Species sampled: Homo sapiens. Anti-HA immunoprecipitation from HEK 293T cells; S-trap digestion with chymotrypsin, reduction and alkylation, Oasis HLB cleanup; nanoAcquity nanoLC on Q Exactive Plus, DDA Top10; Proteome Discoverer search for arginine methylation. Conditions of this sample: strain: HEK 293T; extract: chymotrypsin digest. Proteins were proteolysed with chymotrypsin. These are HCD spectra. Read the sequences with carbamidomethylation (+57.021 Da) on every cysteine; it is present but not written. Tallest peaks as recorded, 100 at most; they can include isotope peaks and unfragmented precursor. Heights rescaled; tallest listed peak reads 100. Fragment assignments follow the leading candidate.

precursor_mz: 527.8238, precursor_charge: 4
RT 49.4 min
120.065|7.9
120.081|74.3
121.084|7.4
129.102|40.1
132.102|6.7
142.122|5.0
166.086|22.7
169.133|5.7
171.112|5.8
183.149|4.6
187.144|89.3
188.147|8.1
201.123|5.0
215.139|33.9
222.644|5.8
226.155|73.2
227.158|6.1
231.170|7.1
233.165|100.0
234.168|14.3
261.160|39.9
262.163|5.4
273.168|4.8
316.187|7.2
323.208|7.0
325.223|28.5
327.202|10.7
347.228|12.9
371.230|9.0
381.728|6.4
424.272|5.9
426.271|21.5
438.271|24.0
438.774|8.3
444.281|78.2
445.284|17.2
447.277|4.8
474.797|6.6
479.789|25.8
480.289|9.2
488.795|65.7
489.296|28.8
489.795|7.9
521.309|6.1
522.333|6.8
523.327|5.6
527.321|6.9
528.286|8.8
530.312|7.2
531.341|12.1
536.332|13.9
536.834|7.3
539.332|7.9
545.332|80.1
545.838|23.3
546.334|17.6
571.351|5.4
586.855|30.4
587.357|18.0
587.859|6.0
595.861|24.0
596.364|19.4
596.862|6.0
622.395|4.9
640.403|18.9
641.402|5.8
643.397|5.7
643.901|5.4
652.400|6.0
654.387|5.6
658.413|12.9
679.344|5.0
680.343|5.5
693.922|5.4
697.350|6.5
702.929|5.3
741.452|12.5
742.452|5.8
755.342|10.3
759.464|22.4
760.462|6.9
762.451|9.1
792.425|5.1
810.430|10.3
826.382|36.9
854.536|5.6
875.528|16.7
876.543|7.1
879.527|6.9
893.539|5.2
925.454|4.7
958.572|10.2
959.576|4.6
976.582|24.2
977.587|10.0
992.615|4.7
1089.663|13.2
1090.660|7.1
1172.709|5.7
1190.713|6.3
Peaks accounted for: 233.165 -> a2; 545.332 -> y5; 444.281 -> y4; 120.081 -> F immonium; 261.160 -> b2; 325.223 -> internal PKV; 759.464 -> y7; 426.271 -> y4-18; 640.403 -> y6-18; 546.334 -> y5+i; 445.284 -> y4+i; 234.168 -> a2+i; 658.413 -> y6; 347.228 -> y3; 741.452 -> y7-18; 327.202 -> internal TPK; 371.230 -> y7-18^2; 120.065 -> y1; 121.084 -> F immonium+i; 316.187 -> internal TIT; 323.208 -> internal PPK; 760.462 -> y7+i; 222.644 -> y4^2; 641.402 -> y6-18+i; 742.452 -> y7-18+i; 854.536 -> y8-18; 523.327 -> precursor-18^4; 262.163 -> b2+i; 201.123 -> y2-18; 273.168 -> y5^2
Best match: IFPPKPKDVLTITLTPKVT
Assignment confidence: 0.99
Close rivals: -
Formula: C101H170N22O26; Theoretical neutral mass: 2107.2657 Da; Share of listed intensity explained: 40%; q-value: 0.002